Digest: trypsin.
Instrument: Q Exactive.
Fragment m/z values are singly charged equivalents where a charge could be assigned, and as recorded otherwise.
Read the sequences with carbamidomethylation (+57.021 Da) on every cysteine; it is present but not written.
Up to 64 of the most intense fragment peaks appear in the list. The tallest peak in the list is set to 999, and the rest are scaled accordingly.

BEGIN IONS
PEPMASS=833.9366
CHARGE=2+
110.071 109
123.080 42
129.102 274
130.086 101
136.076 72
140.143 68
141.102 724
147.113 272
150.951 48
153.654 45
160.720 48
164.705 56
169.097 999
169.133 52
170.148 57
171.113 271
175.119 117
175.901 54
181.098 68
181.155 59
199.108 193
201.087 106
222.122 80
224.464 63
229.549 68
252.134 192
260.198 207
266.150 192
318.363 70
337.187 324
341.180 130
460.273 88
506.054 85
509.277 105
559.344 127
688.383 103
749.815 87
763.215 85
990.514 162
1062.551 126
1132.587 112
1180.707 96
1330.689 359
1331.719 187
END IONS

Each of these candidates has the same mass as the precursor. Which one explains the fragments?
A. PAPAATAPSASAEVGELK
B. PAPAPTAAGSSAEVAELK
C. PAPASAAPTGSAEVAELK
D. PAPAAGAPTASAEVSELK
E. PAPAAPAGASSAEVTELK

B, which is PAPAPTAAGSSAEVAELK.

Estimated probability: 99%
Ions assigned: y1-18 at 129.102, y1-17 at 130.086, a2 at 141.102, y1 at 147.113, b2 at 169.097, int. VA at 171.113, int. PT-18 at 181.098, int. PT at 199.108, int. AE at 201.087, y2 at 260.198, b3 at 266.150, b4 at 337.187, int. APTA at 341.180, y4 at 460.273, y5 at 559.344, y6 at 688.383, y10 at 990.514, y12 at 1132.587, y14 at 1330.689